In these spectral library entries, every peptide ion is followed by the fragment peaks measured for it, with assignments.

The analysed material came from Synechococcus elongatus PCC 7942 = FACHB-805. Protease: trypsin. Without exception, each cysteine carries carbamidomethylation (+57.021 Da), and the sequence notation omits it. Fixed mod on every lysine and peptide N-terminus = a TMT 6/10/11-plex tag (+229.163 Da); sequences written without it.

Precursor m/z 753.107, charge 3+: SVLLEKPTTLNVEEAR
110.072	367	?
112.087	110	imm R-NH3
115.087	83	?
116.071	57	?
120.081	299	?
133.086	91	?
136.076	102	?
158.093	182	y1-NH3
159.092	159	?
173.129	46	?
173.150	67	?
175.119	856	y1
176.160	102	?
186.153	63	?
188.160	89	?
199.108	48	?
201.123	81	?
227.103	70	?
229.130	72	y2-NH3
230.170	999	cleaved tag
233.190	47	?
235.119	68	?
246.156	368	y2
248.181	729	?
273.120	68	?
273.213	78	?
290.146	46	?
301.207	117	?
302.429	66	?
317.202	168	b1
336.203	48	?
358.229	46	?
375.198	104	y3
376.276	106	?
387.212	73	?
388.276	72	a2
415.250	73	?
416.271	157	b2
419.758	64	?
458.292	47	?
470.282	82	?
486.288	162	?
529.355	162	b3
550.876	69	?
560.289	67	?
564.873	421	b6++
595.227	103	?
595.427	161	?
597.829	112	?
638.334	53	?
640.375	46	?
642.438	85	b4
689.425	785	?
714.447	64	b9++
717.352	51	y6
717.897	65	?
718.402	104	?
721.424	397	?
725.367	56	?
743.926	160	y11++
747.439	101	p-NH3+++
747.722	70	?
761.363	56	?
768.432	65	?
770.989	57	b10++
771.482	180	b5
781.927	75	?
782.431	123	?
788.507	60	?
808.447	69	y12++
828.012	162	b11++
841.967	64	?
855.964	46	?
865.490	45	?
921.527	65	y14++
937.584	63	?
942.065	47	b13++
950.449	46	?
950.521	50	?
970.614	70	?
971.065	71	y15++
1006.585	68	b14++
1014.506	58	?
1014.580	45	?
1015.081	75	?
1041.588	46	?
1042.028	79	?
1050.032	196	?
1050.096	181	?
1050.601	291	?
1052.028	131	?
1111.586	46	?
1129.585	388	y10
1141.642	48	?
1223.722	55	?
1289.627	72	?
1290.633	178	?
1419.671	57	?
1457.764	48	?
1941.058	59	?
Match confidence: 99%

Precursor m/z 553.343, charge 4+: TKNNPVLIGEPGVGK
110.072	147	?
112.087	59	?
116.071	48	?
120.081	39	?
125.109	34	?
136.076	227	?
155.082	285	?
158.093	42	?
169.133	68	?
173.150	58	?
175.119	354	?
176.159	55	?
187.071	39	?
188.159	43	?
209.092	39	?
226.155	49	?
229.166	32	?
229.186	80	?
230.170	869	cleaved tag
243.166	100	?
245.181	175	?
246.165	729	?
247.197	85	?
248.181	999	?
254.150	32	int(PGV)
255.145	52	?
255.165	64	?
260.145	32	?
271.176	51	?
272.172	98	?
273.212	35	?
288.203	93	?
306.191	55	?
308.180	59	?
315.259	51	?
330.233	59	?
343.254	44	?
343.723	119	y5++
347.224	40	?
347.249	59	?
358.228	53	?
376.276	143	y1
386.239	32	?
387.247	49	?
395.187	48	?
395.250	121	?
395.265	45	?
401.762	54	b3++
433.297	634	y2
434.277	294	?
435.321	32	?
439.255	44	?
439.305	34	?
444.786	60	?
454.243	32	?
458.279	34	?
458.784	822	b4++
478.807	42	?
482.310	102	?
493.312	46	?
507.311	202	b5++
517.270	48	?
517.301	53	?
521.313	151	?
521.337	771	?
522.272	40	?
531.982	44	?
532.366	197	y3
535.282	200	?
535.311	46	?
535.339	92	?
535.367	205	?
536.331	34	?
542.847	397	?
544.829	48	?
556.345	32	?
556.846	845	b6++
563.817	122	?
565.332	44	?
587.337	43	?
589.388	335	y4
595.006	37	?
599.388	34	?
613.387	597	b7++
641.382	39	?
669.930	103	b8++
674.841	59	?
684.439	36	?
686.439	201	y5
698.441	123	b9++
701.044	168	?
748.964	34	?
752.935	45	y13-H2O++
754.465	43	?
762.960	105	b10++
913.517	66	?
916.559	50	b4
951.553	34	?
952.532	39	?
973.000	41	?
Match confidence: 99%

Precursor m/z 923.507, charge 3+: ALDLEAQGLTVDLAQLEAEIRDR
110.072	295	?
112.087	94	imm R-NH3
115.087	72	?
116.071	61	?
120.081	598	?
136.076	419	?
143.118	102	?
155.082	184	?
158.093	96	y1-NH3
159.092	71	?
169.134	125	?
171.113	84	?
173.129	63	?
173.150	79	?
175.119	855	y1
183.150	60	?
186.087	81	?
186.153	60	?
188.160	70	?
197.129	152	?
199.108	115	?
200.103	140	?
201.124	142	?
209.092	76	?
211.145	64	?
215.139	93	?
217.134	61	?
226.119	130	?
227.103	411	?
229.119	76	?
230.171	999	cleaved tag
242.150	58	?
243.134	72	?
244.093	60	?
245.128	63	?
248.181	493	?
254.150	71	?
257.124	62	int(AQG)
273.213	101	a1
280.169	92	y4++
284.124	63	?
290.146	59	y2
301.208	202	b1
316.151	66	int(TVD)
329.239	123	?
331.208	59	?
343.254	73	?
345.198	100	?
346.177	87	?
357.159	80	?
367.162	57	?
374.171	113	?
376.276	386	?
380.209	77	y6++
393.234	74	?
414.292	108	b2
416.234	60	?
471.755	63	?
473.329	67	?
491.303	56	?
492.303	66	?
514.286	86	?
514.787	89	?
529.319	525	b3
638.372	82	?
642.404	178	b4
657.362	183	y11++
657.864	209	y11++ 13C
676.388	76	?
717.389	56	?
742.386	57	y6-NH3
756.411	80	?
763.419	141	?
771.445	381	b5
809.430	104	?
827.451	115	?
842.482	158	b6
845.445	147	?
872.428	62	?
887.957	99	?
901.955	359	?
926.521	104	?
942.499	312	?
970.544	150	b7
984.514	62	y8-NH3
1000.040	97	?
1027.564	188	b8
1046.530	59	?
1089.511	72	?
1121.101	134	?
1127.747	76	?
1183.614	65	y10-NH3
1193.280	67	?
1265.645	274	?
1297.700	71	b22++
1306.698	81	?
1327.865	68	?
1411.723	61	y12-NH3
1412.715	102	y12-NH3 13C
1456.791	71	?
Match confidence: 99%

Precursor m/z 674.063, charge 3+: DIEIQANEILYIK
110.072	182	?
112.087	32	?
120.081	90	?
136.076	344	imm Y
141.066	43	?
155.082	122	?
157.109	32	?
158.093	99	int(AN-CO)
169.061	31	?
173.150	38	?
175.119	364	?
183.077	36	?
185.056	41	?
185.129	34	?
186.088	124	int(AN)
186.153	35	?
188.160	39	?
197.128	43	?
199.181	39	?
201.123	43	?
215.139	43	?
216.098	37	int(NE-CO)
226.082	117	int(NE-H2O)
226.119	87	?
230.170	558	cleaved tag
242.150	80	int(IQ)
244.093	189	int(NE)
248.181	263	?
249.160	114	int(LY-CO)
271.176	40	?
277.155	37	int(LY)
295.140	47	?
297.120	44	int(ANE-H2O)
298.103	77	?
300.156	54	?
302.412	44	?
313.151	45	?
314.146	33	int(QAN)
315.130	90	int(ANE)
331.207	49	?
345.197	128	b1
350.707	164	?
359.213	46	?
376.276	848	y1
399.263	35	?
414.737	151	?
430.286	41	a2
446.272	142	?
450.256	126	?
458.281	158	b2
460.261	61	?
472.256	41	?
473.328	44	?
489.360	629	y2
500.356	97	?
527.375	34	?
531.289	77	?
550.334	35	?
559.330	73	a3
563.339	44	?
571.798	317	?
587.324	999	b3
603.375	71	?
618.381	33	?
623.324	142	?
630.357	32	?
652.423	630	y3
672.413	95	a4
682.397	38	b4-H2O
700.408	579	b4
717.388	37	?
717.436	38	y10++
718.390	41	?
736.408	180	?
737.411	186	?
765.508	426	y4
788.426	37	?
789.429	45	?
800.472	62	a5
807.445	233	?
808.448	290	?
812.404	36	?
828.467	498	b5
845.445	80	?
846.445	97	?
848.472	115	?
868.545	36	?
878.592	74	y5
899.504	249	b6
920.527	39	?
921.532	76	?
942.501	231	?
943.503	344	?
961.554	43	?
977.549	116	?
978.554	163	?
1013.546	125	b7
1142.589	192	b8
1190.696	72	?
1192.708	63	y8
Match confidence: 99%

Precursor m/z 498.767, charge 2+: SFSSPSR
110.072	58	?
112.087	83	imm R-NH3
116.071	70	?
119.049	60	?
120.081	34	imm F
143.548	27	?
147.061	26	?
157.097	36	?
157.109	35	y1-H2O
158.093	91	y1-NH3
173.150	114	?
174.363	26	?
175.119	346	y1
175.157	51	?
175.363	37	?
185.092	48	?
186.153	105	?
188.160	88	?
212.091	127	?
212.100	568	?
229.035	31	?
229.167	56	?
230.170	876	cleaved tag
235.181	51	?
243.202	35	?
245.125	50	y2-NH3
245.181	57	?
246.165	40	?
247.197	121	?
248.181	999	?
251.132	53	?
262.098	46	?
282.148	44	?
288.736	32	?
289.208	126	a1
295.196	30	?
301.244	33	?
306.863	27	?
310.921	38	?
317.202	196	b1
328.236	31	?
328.933	69	?
329.239	102	?
335.213	251	?
342.178	175	y3-NH3
359.204	55	y3
374.205	33	?
375.202	41	?
376.196	52	?
376.221	44	?
377.206	46	?
393.232	36	?
411.956	41	?
427.305	48	?
428.307	125	?
436.276	62	a2
464.271	76	b2
466.286	45	?
480.265	72	?
481.284	34	?
489.763	76	p-H2O++
533.294	41	b3-H2O
551.302	103	b3
578.318	38	?
610.340	64	a4
620.325	102	b4-H2O
638.335	229	b4
680.336	70	y6
767.367	67	?
794.425	50	?
802.601	38	?
824.399	43	?
839.407	102	?
842.413	438	?
918.749	34	?
919.715	36	?
961.482	33	?
Match confidence: 99%

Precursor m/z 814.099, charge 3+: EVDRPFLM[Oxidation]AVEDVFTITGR
110.072	56	?
112.087	80	imm R-NH3
115.087	61	?
116.071	33	?
120.081	277	imm F
136.076	81	?
143.118	43	?
157.109	28	y1-H2O
158.093	122	y1-NH3
175.119	234	y1
187.144	40	?
197.129	35	?
201.124	31	?
215.114	62	y2-NH3
215.139	41	?
217.134	95	?
230.171	253	cleaved tag
232.141	71	y2
245.077	30	?
245.129	46	?
248.181	103	?
249.123	29	?
255.109	43	?
316.162	119	y3-NH3
331.218	55	a1
333.188	71	y3
344.145	47	int(VED)
351.211	75	?
359.213	115	b1
365.209	122	b4++
376.276	57	?
405.222	144	b5-NH3++
430.287	39	a2
446.272	58	y4
458.282	96	b2
464.758	30	?
473.272	469	?
478.755	40	b6-NH3++
487.270	39	b6++
529.814	213	?
535.299	31	b7-NH3++
543.812	45	b7++
547.321	96	y5
573.309	220	b3
585.330	62	?
590.336	45	?
606.850	62	?
620.848	81	?
643.378	39	?
652.846	33	b9++
656.385	48	?
670.383	61	?
687.386	42	?
694.388	148	y6
702.382	30	b10++
712.383	257	b4-NH3
715.401	32	?
734.905	71	?
756.427	34	?
769.404	83	?
778.090	50	?
786.762	38	?
787.094	73	?
792.418	548	?
792.764	999	p-CH4SO+++
794.460	123	?
808.426	28	p-NH3+++
809.089	38	?
809.425	70	?
824.416	216	b12++
841.952	146	?
873.950	58	b13++
901.489	30	?
902.491	137	?
908.484	168	y8
915.485	67	?
928.507	42	?
943.999	36	?
947.987	28	?
956.504	161	b6-NH3
962.494	30	?
966.009	27	?
966.513	36	?
1009.539	66	?
1037.526	198	y9
1069.588	47	b7-NH3
1101.571	33	?
1110.080	196	?
1134.574	28	?
1136.596	140	y10
1142.579	37	?
1205.616	38	?
1207.632	161	y11
1290.671	156	y12-CH4SO
1403.754	55	b10
1426.699	28	?
1427.700	35	?
1429.713	38	?
1583.831	32	b12-CH4SO
1647.877	112	y15-CH4SO
Match confidence: 99%